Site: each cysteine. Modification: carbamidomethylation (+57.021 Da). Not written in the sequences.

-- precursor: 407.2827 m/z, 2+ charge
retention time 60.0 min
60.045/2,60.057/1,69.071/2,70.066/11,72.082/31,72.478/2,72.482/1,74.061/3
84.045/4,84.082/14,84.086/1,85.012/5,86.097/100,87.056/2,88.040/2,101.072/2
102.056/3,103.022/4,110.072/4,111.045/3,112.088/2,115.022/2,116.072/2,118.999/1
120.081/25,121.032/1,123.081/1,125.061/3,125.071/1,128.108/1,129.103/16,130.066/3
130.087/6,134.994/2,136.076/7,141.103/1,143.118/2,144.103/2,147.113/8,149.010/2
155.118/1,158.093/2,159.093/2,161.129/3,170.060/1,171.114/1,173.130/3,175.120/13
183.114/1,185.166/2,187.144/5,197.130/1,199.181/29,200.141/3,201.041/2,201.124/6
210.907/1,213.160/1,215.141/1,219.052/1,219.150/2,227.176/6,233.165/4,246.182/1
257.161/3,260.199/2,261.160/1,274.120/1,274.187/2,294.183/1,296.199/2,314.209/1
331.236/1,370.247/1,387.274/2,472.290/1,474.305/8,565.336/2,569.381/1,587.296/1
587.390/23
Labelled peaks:
- y1, 175.120
- y2, 274.187
- y3, 387.274
- y4, 474.305
- y5, 587.390
- b2, 227.176
- y1-NH3, 158.093
- y2-NH3, 257.161
- y3-NH3, 370.247
- y5-H2O, 569.381
- a2, 199.181
- LS-CO internal, 173.130
- LS-H2O internal, 183.114
- LV-CO internal, 185.166
- LS internal, 201.124
- LV internal, 213.160
- ILS-H2O internal, 296.199
- ILS internal, 314.209
- immonium S, 60.045
- immonium V, 72.082
- immonium L/I, 86.097
- immonium R-NH3, 112.088
Putative peptide: LILSLVR, probability 95%
Formula: C38H72N10O9
Precursor error: +3.0 ppm
Bond coverage: 5 of 6
Species: Kuenenia stuttgartiensis
Measured neutral mass: 812.551 Da
Residues the ladder does not order: none

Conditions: The study covers Candidatus Kuenenia stuttgartensis and Candidatus Brocadia sapporoensis. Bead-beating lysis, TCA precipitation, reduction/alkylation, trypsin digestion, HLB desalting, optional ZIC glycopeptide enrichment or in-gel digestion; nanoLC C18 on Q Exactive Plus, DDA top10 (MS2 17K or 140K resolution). Sample details: material: enrichment culture biomass. Proteolysis was carried out with trypsin. MS/MS fragmentation: HCD.